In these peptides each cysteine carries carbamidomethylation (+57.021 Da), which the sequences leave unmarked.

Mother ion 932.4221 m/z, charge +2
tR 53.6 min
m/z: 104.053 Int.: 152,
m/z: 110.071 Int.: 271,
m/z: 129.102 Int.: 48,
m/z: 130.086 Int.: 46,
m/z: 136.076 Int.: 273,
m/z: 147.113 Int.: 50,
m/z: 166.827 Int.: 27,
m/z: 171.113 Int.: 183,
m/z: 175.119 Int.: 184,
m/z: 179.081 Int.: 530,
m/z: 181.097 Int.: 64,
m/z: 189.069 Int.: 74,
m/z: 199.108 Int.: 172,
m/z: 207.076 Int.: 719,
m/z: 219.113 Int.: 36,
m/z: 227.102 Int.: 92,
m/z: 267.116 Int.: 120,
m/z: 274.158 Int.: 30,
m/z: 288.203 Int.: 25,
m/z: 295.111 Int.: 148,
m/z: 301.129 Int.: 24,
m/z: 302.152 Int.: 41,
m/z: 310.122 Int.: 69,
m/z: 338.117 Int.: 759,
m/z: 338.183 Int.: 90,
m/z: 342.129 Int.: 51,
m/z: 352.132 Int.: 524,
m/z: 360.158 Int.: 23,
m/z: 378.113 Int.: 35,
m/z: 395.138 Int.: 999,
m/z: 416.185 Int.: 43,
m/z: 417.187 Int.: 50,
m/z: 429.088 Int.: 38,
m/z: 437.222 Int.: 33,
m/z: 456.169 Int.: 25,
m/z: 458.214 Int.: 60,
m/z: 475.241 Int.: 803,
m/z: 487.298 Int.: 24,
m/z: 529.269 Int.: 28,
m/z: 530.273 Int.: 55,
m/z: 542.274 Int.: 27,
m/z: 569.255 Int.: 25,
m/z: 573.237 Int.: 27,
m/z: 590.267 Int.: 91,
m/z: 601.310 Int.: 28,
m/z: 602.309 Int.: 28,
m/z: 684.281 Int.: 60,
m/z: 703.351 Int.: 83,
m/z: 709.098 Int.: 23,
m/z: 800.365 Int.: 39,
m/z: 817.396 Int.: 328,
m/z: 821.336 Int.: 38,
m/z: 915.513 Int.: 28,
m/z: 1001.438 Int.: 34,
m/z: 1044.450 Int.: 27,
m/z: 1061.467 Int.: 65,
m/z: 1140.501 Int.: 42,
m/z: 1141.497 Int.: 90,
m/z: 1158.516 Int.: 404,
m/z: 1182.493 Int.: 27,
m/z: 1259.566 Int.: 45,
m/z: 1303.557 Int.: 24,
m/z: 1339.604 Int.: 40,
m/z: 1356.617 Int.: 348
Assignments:
m/z 175.119: y1
m/z 338.183: y2
m/z 475.241: y3
m/z 590.267: y4
m/z 703.351: y5
m/z 817.396: y6
m/z 1061.467: y8
m/z 1158.516: y9
m/z 1259.566: y10
m/z 1356.617: y11
m/z 207.076: b1
m/z 338.117: b2
m/z 395.138: b3
m/z 458.214: y3-NH3
m/z 573.237: y4-NH3
m/z 800.365: y6-NH3
m/z 1140.501: y9-H2O
m/z 1141.497: y9-NH3
m/z 179.081: a1
m/z 310.122: a2
m/z 171.113: internal GL
m/z 181.097: internal PT-H2O
m/z 189.069: internal MG
m/z 199.108: internal PT
m/z 227.102: internal PE
m/z 301.129: internal HY
m/z 302.152: internal MGL
m/z 342.129: internal PED
m/z 456.169: internal PEDN
m/z 569.255: internal PEDNL
m/z 684.281: internal PEDNLD
m/z 104.053: immonium M
m/z 110.071: immonium H
m/z 136.076: immonium Y
Rank 1: [+43.0058]-YMGLPTPEDNLDHYR
Est. probability: 99%
Precursor mass error: +2.1 ppm | Bonds covered: 13 of 14 | Source protein: Dipeptidyl peptidase 4 (DPP4, P27487) | Protein positions: 670-684 | Order not shown by the fragments: E8-D9

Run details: The sample material stems from Homo sapiens. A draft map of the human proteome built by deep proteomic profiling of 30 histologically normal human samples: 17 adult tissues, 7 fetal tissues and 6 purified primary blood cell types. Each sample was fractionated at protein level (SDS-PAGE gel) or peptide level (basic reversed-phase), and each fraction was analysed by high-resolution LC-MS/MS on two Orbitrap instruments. Experimental condition: clinical group: histologically normal; time: adult; material: CD4+ T cells; extract: basic reversed-phase peptide fractionation; method: basic reversed-phase fractionation, LTQ Orbitrap Velos; fraction: 05. The proteins underwent trypsin digestion. Fragmentation method: HCD.